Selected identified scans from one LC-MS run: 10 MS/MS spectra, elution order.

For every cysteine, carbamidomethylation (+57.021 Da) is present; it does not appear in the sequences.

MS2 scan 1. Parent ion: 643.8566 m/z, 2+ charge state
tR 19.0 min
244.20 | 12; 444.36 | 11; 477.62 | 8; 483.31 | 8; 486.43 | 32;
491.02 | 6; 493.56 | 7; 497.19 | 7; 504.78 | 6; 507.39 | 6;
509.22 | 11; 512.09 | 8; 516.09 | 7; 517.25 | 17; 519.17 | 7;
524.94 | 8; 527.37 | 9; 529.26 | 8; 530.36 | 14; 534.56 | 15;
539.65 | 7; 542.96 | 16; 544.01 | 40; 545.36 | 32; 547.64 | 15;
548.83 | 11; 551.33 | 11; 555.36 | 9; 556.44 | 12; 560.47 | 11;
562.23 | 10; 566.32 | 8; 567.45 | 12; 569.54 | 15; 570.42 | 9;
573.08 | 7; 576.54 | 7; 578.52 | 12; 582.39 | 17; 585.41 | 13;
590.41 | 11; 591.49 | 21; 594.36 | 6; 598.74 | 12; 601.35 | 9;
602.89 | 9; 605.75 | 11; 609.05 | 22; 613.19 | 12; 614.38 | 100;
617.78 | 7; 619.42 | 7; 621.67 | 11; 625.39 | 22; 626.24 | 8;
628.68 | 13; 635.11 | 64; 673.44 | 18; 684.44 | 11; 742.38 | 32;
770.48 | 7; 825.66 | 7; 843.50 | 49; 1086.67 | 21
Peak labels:
517.25: y5
614.38: y6 +P
742.38: y7 +K
843.50: y8 +T
486.43: y9^2 +K
1086.67: y10 +D
544.01: y10^2
444.36: b4
545.36: b5 +T
673.44: b6 +K
770.48: b7 +P
527.37: b5-H2O
635.11: prec-H2O^2
ID: SIDKTKPTSPGR (0.99)
PTMs: none | Molecular formula: C54H95N17O19 | Calculated mass: 1285.6990 Da | Error: -0.3 ppm | Intensity explained: 44% | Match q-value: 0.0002

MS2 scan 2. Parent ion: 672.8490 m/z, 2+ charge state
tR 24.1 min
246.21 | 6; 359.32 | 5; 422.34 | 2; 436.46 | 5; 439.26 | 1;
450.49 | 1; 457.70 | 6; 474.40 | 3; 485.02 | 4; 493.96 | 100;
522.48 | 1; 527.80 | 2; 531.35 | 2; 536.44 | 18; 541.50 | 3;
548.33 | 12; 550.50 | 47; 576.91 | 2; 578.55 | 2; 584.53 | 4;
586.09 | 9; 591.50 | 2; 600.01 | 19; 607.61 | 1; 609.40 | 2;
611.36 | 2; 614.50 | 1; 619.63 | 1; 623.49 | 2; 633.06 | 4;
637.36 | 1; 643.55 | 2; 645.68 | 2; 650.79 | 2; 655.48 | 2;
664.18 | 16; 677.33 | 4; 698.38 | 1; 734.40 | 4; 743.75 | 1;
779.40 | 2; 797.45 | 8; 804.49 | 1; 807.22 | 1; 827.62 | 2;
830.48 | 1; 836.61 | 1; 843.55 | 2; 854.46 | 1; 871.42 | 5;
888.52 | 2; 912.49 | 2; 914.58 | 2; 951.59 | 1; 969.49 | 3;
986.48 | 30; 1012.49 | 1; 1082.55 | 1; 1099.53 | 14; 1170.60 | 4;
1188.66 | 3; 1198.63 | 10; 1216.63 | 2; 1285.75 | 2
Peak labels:
246.21: y2 +VK
359.32: y3 +I
474.40: y4 +D
797.45: y7 +EGH
912.49: y8 +D
1188.66: y10 +YL
548.33: b4
677.33: b5 +E
734.40: b6 +G
871.42: b7 +H
986.48: b8 +D
493.96: b8^2
1099.53: b9 +I
550.50: b9^2
1198.63: b10 +V
600.01: b10^2
586.09: y10-H2O^2
969.49: b8-NH3
664.18: prec-H2O^2
ID: RYLDEGHDIVK (0.99)
PTMs: none | Molecular formula: C59H93N17O19 | Calculated mass: 1343.6834 Da | Error: +0.1 ppm | Intensity explained: 74% | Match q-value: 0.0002

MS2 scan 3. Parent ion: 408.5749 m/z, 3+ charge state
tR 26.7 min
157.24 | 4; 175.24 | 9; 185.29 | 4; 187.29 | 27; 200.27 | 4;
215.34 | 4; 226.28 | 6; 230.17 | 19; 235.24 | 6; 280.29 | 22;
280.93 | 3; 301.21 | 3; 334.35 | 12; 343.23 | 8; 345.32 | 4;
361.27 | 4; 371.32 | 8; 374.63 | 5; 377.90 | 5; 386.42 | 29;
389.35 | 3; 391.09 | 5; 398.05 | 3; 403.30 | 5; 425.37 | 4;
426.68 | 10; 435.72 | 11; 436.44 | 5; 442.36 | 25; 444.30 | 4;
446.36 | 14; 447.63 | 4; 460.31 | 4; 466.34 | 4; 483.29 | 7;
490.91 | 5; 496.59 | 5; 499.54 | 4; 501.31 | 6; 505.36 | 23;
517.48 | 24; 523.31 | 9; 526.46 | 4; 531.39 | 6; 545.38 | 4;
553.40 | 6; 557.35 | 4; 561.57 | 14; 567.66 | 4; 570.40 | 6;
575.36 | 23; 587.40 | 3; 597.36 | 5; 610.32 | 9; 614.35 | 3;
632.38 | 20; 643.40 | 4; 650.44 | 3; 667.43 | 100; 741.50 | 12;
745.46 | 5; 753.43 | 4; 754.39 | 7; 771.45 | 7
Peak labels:
175.24: y1 +R
345.32: y3 +GI
442.36: y4 +P
570.40: y5 +K
667.43: y6 +P
334.35: y6^2
505.36: y9^2 +DNI
215.34: b2 +TI
444.30: b4 +DN
557.35: b5 +I
187.29: a2
ID: TIDNIPKPGIR (0.99)
PTMs: none | Molecular formula: C54H94N16O16 | Calculated mass: 1222.7034 Da | Error: -0.4 ppm | Intensity explained: 35% | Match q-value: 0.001

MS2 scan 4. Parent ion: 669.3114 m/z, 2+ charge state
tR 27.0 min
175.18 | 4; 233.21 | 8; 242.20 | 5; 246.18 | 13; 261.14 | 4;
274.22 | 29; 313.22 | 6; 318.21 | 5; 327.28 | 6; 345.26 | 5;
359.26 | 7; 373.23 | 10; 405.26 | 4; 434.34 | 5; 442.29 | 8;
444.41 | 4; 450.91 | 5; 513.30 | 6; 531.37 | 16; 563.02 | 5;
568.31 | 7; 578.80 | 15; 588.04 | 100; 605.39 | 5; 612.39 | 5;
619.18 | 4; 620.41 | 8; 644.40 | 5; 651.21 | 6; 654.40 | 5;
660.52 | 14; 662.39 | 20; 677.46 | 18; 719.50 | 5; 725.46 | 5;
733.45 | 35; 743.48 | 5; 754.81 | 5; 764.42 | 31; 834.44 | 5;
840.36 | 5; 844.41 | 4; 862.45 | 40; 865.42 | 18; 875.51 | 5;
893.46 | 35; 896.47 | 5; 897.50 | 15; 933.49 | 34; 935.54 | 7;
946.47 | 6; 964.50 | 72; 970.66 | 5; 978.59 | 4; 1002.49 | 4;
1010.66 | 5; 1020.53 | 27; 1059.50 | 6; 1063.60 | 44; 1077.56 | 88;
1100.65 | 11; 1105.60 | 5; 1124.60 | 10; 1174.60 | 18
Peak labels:
175.18: y1 +R
274.22: y2 +V
345.26: y3 +A
531.37: y5 +GE
662.39: y6 +M
733.45: y7 +A
862.45: y8 +E
933.49: y9 +A
1020.53: y10 +S
1077.56: y11 +G
1174.60: y12 +P
588.04: y12^2
261.14: b2 +YP
318.21: b3 +G
405.26: b4 +S
605.39: b6 +AE
327.28: y3-H2O
513.30: y5-H2O
644.40: y6-H2O
844.41: y8-H2O
1002.49: y10-H2O
1059.50: y11-H2O
578.80: y12-H2O^2
233.21: a2
660.52: prec-H2O^2
ID: YPGSAEAMGEAVR (0.99)
PTMs: none | Molecular formula: C56H88N16O20S | Calculated mass: 1336.6082 Da | Error: +0.1 ppm | Intensity explained: 54% | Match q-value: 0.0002

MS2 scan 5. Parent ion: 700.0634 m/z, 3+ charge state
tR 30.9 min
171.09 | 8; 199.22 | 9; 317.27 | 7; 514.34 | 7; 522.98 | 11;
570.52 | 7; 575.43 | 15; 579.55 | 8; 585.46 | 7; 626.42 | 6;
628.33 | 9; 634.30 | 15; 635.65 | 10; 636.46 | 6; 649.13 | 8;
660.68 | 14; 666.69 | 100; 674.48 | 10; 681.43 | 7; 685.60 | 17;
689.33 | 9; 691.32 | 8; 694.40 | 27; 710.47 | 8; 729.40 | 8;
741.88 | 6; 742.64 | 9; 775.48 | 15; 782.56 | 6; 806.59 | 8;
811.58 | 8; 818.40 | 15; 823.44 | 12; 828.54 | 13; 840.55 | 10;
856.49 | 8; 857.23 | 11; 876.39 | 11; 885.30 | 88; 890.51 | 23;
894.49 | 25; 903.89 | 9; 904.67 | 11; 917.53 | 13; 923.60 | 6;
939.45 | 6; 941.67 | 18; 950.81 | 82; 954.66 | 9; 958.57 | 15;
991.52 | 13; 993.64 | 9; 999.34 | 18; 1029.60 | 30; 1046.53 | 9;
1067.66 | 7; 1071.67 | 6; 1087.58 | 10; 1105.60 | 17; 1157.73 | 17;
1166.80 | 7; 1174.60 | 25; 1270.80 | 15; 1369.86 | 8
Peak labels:
317.27: y3 +IGK
958.57: y9
1029.60: y10 +A
1157.73: y11 +K
579.55: y11^2
1270.80: y12 +L
1369.86: y13 +V
685.60: y13^2
741.88: y14^2 +I
856.49: y16^2 +TQ
885.30: y17^2 +G
950.81: y18^2 +M
634.30: y18^3
999.34: y19^2 +P
666.69: y19^3
199.22: b2 +TP
729.40: b7
828.54: b8 +V
635.65: b12^2
811.58: y8-H2O
570.52: y11-H2O^2
923.60: b9-H2O
171.09: a2
694.40: prec-H2O^3
ID: TPMGTQIVLKAEKPGMVIGK (0.99)
PTMs: none | Molecular formula: C93H164N24O26S2 | Calculated mass: 2097.1690 Da | Error: -0.3 ppm | Intensity explained: 55% | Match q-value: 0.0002

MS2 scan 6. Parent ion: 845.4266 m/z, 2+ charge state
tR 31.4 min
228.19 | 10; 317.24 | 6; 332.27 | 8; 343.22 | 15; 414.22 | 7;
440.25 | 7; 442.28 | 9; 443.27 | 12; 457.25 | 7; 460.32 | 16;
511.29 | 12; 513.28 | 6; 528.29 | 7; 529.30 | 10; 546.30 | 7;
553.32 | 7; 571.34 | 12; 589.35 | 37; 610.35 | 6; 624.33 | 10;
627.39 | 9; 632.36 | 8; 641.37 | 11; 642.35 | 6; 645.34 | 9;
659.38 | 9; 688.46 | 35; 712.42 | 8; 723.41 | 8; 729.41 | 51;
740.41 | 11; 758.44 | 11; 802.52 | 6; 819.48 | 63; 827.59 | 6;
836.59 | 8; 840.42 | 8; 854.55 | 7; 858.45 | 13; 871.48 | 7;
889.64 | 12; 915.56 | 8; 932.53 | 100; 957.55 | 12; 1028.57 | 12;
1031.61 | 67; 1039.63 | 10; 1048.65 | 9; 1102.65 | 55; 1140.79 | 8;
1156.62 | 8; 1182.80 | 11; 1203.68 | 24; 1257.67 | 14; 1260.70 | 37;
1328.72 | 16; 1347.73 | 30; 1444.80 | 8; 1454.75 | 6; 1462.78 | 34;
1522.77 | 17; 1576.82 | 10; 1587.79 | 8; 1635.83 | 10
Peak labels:
332.27: y3 +NAK
460.32: y4 +Q
589.35: y5 +E
688.46: y6 +V
819.48: y7 +M
932.53: y8 +L
1031.61: y9 +V
1102.65: y10 +A
1203.68: y11 +T
1260.70: y12 +G
1347.73: y13 +S
1462.78: y14 +D
1576.82: y15 +N
228.19: b2 +IN
343.22: b3 +D
659.38: b7
758.44: b8 +V
871.48: b9 +L
442.28: y4-H2O
443.27: y4-NH3
802.52: y7-NH3
915.56: y8-NH3
641.37: b7-H2O
740.41: b8-H2O
854.55: b9-NH3
1454.75: b14-H2O
571.34: y5-H2O or b6-NH3
836.59: prec-H2O^2
ID: INDSGTAVLMVEQNAK (0.99)
PTMs: none | Molecular formula: C70H120N20O26S | Calculated mass: 1688.8403 Da | Error: -1.0 ppm | Intensity explained: 64% | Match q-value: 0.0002

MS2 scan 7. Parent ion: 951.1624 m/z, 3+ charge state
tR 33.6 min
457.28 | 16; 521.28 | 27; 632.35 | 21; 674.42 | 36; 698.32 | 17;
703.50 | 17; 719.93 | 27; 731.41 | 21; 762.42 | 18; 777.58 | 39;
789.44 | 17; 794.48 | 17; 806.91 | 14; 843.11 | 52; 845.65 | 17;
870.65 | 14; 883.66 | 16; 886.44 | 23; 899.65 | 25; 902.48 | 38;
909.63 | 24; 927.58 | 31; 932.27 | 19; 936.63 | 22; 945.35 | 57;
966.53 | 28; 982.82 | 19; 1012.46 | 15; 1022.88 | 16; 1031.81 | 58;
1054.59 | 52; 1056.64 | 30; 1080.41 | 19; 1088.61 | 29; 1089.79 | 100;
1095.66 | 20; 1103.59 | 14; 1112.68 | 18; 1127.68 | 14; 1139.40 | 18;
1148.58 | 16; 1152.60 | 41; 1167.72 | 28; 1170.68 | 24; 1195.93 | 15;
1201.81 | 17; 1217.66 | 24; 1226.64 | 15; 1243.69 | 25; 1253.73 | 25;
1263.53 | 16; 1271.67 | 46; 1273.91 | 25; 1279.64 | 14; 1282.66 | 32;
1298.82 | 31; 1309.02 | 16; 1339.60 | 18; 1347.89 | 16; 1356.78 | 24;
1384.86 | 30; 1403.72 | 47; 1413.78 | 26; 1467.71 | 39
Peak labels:
674.42: y6
1054.59: y10
1167.72: y11 +I
1282.66: y12 +D
719.93: y13^2 +R
777.58: y14^2 +D
870.65: y16^2 +GE
1112.68: b10
1298.82: b12 +GE
1413.78: b13 +D
843.11: b15^2 +RD
899.65: b16^2 +I
1089.79: b20^2
1139.40: b21^2 +V
1095.66: b10-NH3
789.44: y7 or b7
886.44: y8 or b8
1031.81: y19^2 or b19^2
945.35: prec-H2O^3
ID: AFATELRPLIGEDRDIPAPDVNTGQR (0.99)
PTMs: none | Molecular formula: C123H199N37O41 | Calculated mass: 2850.4624 Da | Error: +1.0 ppm | Intensity explained: 40% | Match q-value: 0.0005

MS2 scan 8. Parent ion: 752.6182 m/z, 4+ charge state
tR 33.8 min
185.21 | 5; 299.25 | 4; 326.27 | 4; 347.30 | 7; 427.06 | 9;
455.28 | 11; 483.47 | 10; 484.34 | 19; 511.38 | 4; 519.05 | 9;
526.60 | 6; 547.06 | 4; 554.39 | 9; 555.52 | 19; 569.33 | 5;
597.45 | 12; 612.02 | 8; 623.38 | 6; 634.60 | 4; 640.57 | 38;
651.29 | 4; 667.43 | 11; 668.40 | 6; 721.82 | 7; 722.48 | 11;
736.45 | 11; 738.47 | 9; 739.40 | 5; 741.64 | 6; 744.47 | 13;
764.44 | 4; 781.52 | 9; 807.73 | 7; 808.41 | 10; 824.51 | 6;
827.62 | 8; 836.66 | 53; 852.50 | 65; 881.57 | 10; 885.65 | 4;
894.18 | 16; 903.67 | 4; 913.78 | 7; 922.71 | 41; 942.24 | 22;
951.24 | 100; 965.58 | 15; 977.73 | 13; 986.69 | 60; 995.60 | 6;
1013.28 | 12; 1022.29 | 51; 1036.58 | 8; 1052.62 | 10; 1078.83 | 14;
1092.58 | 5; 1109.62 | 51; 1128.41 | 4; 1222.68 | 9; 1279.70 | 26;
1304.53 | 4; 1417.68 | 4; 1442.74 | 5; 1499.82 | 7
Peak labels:
347.30: y3 +TAR
484.34: y4 +H
597.45: y5 +I
744.47: y6 +F
881.57: y7 +H
995.60: y8 +N
1052.62: y9 +G
1109.62: y10 +G
555.52: y10^2
1222.68: y11 +I
612.02: y11^2
1279.70: y12 +G
640.57: y12^2
1442.74: y13 +Y
1499.82: y14 +G
836.66: y16^2 +GD
894.18: y17^2 +D
922.71: y18^2 +G
951.24: y19^2 +G
986.69: y20^2 +A
1022.29: y21^2 +A
1078.83: y22^2 +I
185.21: b2 +LA
299.25: b3 +N
511.38: b5 +PD
852.50: b8 +LEV
427.06: b8^2
965.58: b9 +I
483.47: b9^2
1036.58: b10 +A
519.05: b10^2
554.39: b11^2 +A
1092.58: y10-NH3
736.45: b7-NH3
824.51: a8
ID: LANPDLEVIAAGGDGDGYGIGGNHFIHTAR (0.99)
PTMs: none | Molecular formula: C131H199N39O43 | Calculated mass: 3006.4584 Da | Error: -4.9 ppm | Intensity explained: 78% | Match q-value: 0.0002

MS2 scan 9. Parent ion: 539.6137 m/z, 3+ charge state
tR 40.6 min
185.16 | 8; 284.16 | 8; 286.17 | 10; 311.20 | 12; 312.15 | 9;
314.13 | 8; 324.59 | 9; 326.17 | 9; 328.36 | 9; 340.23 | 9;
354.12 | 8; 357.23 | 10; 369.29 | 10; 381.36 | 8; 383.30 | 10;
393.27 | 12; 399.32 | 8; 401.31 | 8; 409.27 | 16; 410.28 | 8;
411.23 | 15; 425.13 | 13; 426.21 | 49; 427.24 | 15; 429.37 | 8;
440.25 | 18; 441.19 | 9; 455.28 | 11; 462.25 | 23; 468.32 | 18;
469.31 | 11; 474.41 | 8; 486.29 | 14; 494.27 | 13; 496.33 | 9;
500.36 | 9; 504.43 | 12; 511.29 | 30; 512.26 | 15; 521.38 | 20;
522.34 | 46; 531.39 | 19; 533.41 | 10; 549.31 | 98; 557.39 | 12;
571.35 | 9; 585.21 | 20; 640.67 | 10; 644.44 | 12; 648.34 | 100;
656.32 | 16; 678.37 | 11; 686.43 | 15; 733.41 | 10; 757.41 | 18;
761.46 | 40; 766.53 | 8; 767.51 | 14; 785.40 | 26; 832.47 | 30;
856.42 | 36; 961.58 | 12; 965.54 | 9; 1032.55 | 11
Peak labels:
462.25: y3 +WTR
549.31: y4 +S
648.34: y5 +V
761.46: y6 +L
381.36: y6^2
832.47: y7 +A
961.58: y8 +E
1032.55: y9 +A
286.17: b3 +VAD
585.21: b6 +VAE
656.32: b7 +A
785.40: b8 +E
393.27: b8^2
856.42: b9 +A
357.23: a4
ID: VADVAEAEALVSWTR (0.99)
PTMs: none | Molecular formula: C71H113N19O24 | Calculated mass: 1615.8206 Da | Error: -0.8 ppm | Intensity explained: 41% | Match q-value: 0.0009

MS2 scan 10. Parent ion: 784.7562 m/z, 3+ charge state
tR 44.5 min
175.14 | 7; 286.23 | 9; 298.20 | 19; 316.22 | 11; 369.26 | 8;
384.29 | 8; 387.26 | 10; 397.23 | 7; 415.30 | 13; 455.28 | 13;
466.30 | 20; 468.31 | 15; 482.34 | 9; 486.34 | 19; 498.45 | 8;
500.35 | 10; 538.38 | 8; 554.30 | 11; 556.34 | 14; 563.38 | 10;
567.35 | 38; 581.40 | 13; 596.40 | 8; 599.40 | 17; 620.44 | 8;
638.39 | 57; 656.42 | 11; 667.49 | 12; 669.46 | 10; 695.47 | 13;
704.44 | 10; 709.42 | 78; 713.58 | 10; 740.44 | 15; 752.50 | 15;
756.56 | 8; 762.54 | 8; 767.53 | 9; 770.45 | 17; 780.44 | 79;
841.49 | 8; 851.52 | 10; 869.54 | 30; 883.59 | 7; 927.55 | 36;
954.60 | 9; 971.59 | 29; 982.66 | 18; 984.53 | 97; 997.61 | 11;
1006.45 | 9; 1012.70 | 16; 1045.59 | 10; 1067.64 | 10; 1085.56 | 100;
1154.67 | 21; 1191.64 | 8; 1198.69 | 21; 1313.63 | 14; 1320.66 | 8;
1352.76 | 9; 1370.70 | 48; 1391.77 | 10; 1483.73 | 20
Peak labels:
466.30: y3 +YQR
567.35: y4 +T
638.39: y5 +A
709.42: y6 +A
780.44: y7 +A
927.55: y8 +F
984.53: y9 +G
1085.56: y10 +T
1198.69: y11 +I
1313.63: y12 +D
1370.70: y13 +G
1483.73: y14 +I
316.22: b3 +TTL
415.30: b4 +V
486.34: b5 +A
599.40: b6 +L
656.42: b7 +G
770.45: b9 +GG
869.54: b10 +V
982.66: b11 +I
1154.67: b13 +GD
286.23: y2-NH3
620.44: y5-H2O
298.20: b3-H2O
397.23: b4-H2O
468.31: b5-H2O
581.40: b6-H2O
695.47: b8-H2O
752.50: b9-H2O
851.52: b10-H2O
704.44: b16-H2O^2
387.26: a4
954.60: a11
713.58: b16^2 or b8
ID: TTLVALGGGVIGDITGFAAATYQR (0.99)
PTMs: none | Molecular formula: C105H170N28O33 | Calculated mass: 2351.2485 Da | Error: -0.7 ppm | Intensity explained: 75% | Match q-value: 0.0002

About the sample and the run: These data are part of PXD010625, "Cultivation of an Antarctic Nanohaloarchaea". The proteins had been digested by trypsin. Acquisition instrument: Orbitrap Fusion Lumos. Fragment m/z values are accurate only to about 0.5.